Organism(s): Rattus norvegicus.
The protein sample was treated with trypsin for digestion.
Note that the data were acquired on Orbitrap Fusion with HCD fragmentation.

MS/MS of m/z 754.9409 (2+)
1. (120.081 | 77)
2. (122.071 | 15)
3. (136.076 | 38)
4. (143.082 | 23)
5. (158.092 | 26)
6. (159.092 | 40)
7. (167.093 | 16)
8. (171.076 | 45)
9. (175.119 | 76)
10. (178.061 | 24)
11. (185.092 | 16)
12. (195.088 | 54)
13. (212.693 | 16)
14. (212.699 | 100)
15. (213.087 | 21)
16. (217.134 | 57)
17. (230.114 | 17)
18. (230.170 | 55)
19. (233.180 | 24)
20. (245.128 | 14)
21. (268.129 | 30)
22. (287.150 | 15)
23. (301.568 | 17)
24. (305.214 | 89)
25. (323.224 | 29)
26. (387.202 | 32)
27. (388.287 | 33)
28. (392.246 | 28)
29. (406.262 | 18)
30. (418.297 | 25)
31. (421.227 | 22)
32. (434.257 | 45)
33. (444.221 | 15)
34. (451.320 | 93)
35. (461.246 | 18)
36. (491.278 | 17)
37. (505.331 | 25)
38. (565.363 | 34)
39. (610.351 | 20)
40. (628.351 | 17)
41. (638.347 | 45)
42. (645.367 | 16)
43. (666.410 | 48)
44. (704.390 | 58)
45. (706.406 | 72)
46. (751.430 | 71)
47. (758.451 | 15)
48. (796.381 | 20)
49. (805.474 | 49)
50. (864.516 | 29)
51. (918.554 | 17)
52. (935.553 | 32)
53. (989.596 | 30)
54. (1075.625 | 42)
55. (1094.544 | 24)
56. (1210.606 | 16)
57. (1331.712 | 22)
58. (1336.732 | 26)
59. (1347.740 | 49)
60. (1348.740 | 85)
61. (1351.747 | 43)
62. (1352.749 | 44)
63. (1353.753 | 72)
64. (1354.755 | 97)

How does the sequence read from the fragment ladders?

The precursor ion (m/z 754.9409, charge 2+) has a neutral mass of 1507.867 Da.

y series, read from the C-terminus, beginning at water plus a proton (19.018):
y1 175.119: +156.101 = R
y(n) 461.246: +286.127 = a stretch that the mass alone does not identify
y(n) 645.367: +184.121 = a gap consistent with A + L/I
y(n) 758.451: +113.084 = L/I
y(n) 1075.625: +317.174 = a stretch that the mass alone does not identify
Last y ion to MH+: 433.25 = E with the terminal +304.21

b series, read from the N-terminus, starting from a proton (1.007):
b1 434.257: +433.250 = E with the terminal +304.21
b2 491.278: +57.021 = G
b3 638.347: +147.069 = F
b4 751.430: +113.083 = L/I
b5 864.516: +113.086 = L/I
b6 935.553: +71.037 = A

From b 935.553, y 461.246 and the neutral mass: 113.08 = L/I

Together the steps give (+304.21)-EGFLLAL(286.127 Da)R, with each open stretch written as its mass. Any L could be I.

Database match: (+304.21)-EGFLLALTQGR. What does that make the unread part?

TQG weighs 286.128, for the gap of 286.127.
The whole peptide comes to 1507.868 Da, against 1507.867 measured.

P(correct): 0.99
Explained peaks:
mz,ion
175.119,y1
461.246,y4
645.367,y6
758.451,y7
1075.625,y10
434.257,b1
491.278,b2
638.347,b3
751.430,b4
864.516,b5
935.553,b6
158.092,y1-NH3
444.221,y4-NH3
406.262,a1
610.351,a3
120.081,imm. F
305.214,whole tag